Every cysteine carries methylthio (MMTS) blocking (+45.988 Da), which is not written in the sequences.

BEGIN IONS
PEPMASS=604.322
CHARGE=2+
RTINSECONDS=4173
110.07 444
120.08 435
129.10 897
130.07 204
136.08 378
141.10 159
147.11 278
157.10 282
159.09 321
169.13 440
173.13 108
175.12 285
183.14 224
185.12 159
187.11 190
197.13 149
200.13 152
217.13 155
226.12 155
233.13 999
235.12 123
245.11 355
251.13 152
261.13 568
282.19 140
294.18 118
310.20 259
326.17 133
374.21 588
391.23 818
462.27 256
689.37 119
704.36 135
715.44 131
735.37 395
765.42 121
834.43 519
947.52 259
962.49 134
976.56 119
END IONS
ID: M(ox)LIVGSEAPFK
Confidence in the match: very strong
PTMs: oxidation on M1
Molecular formula: C55H90N12O16S
Share of listed intensity explained: 53%
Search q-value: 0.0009
Observed mass: 1206.629 Da
Residues whose order the peaks leave open: M1-L2, G5-E7
Interpreted peaks:
ion	m/z
y1	147.11
y2	294.18
y3	391.23
y4	462.27
y7	735.37
y8	834.43
y9	947.52
b2	261.13
b3	374.21
y1-H2O	129.10
b2-CH4SO	197.13
a2	233.13
immonium F	120.08

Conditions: Material from Solanum tuberosum was analysed. The study compares tuber proteomes of potato cultivars and diploid Solanum hybrid clones that are highly resistant or susceptible to the soft-rot bacterium Dickeya solani. Tubers were wounded and inoculated with bacteria, mock-inoculated with water, or left intact, and sampled 8 hours later for label-free proteomics. The sample: material: tuber tissue. Proteins were subjected to digestion with trypsin. Note that the instrument was Q Exactive.